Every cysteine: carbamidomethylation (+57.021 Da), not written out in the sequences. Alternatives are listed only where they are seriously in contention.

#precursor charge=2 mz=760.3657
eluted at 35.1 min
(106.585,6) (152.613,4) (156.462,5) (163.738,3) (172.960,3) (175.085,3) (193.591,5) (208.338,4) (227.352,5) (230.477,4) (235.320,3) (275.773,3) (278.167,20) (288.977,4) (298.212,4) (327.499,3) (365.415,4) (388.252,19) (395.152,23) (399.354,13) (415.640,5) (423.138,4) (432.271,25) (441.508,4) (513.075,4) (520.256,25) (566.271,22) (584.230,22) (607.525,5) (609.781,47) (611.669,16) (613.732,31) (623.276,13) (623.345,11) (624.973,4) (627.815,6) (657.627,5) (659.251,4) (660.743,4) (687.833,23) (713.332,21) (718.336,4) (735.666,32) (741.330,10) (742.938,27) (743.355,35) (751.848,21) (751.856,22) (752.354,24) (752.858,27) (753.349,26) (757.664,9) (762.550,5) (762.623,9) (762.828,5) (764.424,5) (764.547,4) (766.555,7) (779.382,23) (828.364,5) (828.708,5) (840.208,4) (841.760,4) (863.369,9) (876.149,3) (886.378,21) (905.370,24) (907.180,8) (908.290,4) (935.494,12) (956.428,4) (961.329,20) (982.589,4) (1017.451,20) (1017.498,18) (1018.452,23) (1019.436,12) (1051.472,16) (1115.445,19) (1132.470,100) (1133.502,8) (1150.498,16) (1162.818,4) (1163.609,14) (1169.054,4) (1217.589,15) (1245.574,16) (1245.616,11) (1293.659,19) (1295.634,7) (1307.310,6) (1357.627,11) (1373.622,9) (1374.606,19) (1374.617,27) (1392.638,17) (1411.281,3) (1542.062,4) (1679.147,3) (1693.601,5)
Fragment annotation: 1132.470 = b8, 752.858 = precursor-NH3++ 13C2, 752.354 = precursor-NH3++ 13C, 779.382 = y6, 1018.452 = b7 13C, 751.848 = precursor-NH3++, 1017.451 = b7, 388.252 = y3, 1115.445 = b8-NH3, 1245.574 = b9, 1163.609 = y9, 623.276 = b9++, 935.494 = y7, 741.330 = b5, 1373.622 = b10
Best hit: IY(ph)IDRFEDLQK (0.99)
Backbone bonds with an ion: 7 of 10 | From protein: ARL14 effector protein (ARL14EP, Q8N8R7) | Protein's organism: Homo sapiens

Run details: The sample material stems from Homo sapiens. Conditions of this sample: strain: HEK293T; material: cell lysate; extract: TiO2 phosphopeptide enrichment. The proteins underwent trypsin digestion.